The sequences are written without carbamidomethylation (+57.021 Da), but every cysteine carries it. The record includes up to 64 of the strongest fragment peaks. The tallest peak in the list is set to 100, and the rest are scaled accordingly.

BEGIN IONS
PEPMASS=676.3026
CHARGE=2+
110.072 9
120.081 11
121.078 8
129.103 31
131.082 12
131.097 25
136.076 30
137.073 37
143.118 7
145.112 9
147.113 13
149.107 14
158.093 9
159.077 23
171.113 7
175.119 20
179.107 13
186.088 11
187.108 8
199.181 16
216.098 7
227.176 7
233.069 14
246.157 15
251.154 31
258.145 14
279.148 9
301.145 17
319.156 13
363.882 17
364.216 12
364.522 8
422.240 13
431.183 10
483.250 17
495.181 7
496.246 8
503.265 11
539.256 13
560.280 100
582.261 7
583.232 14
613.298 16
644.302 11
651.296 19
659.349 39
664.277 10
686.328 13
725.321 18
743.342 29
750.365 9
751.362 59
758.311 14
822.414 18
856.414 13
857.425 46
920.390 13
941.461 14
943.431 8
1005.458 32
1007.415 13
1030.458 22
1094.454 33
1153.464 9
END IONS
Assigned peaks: 175.119 y1 +R, 539.256 y4 +NSY, 686.328 y5 +F, 920.390 y7 +SM(+15.99), 1007.415 y8 +S, 1094.454 y9 +S, 159.077 b2 +SA, 258.145 b3 +V, 158.093 y1-NH3, 943.431 y8-CH4SO, 1030.458 y9-CH4SO, 131.082 a2, 644.302 precursor-CH4SO(2+), 120.081 imm. F, 136.076 imm. Y
Matches:
1. SAVSSSM(+15.99)FNSYR (high, 99%)
Modified residues: oxidation on M7
Theoretical neutral mass: 1350.5874 Da
Explained intensity: 21%
Backbone bonds with an ion: 7 of 11
Measured neutral mass: 1350.591 Da

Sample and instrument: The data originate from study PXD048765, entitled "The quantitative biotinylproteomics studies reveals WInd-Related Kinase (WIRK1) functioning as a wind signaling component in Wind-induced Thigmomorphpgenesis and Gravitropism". This sample is of Arabidopsis thaliana origin. Sample details: material: aerial parts; treatment: wind 4 m/s for 5 min; genotype: MKK1-TurboID transgenic. Source instrument: Orbitrap Fusion Lumos.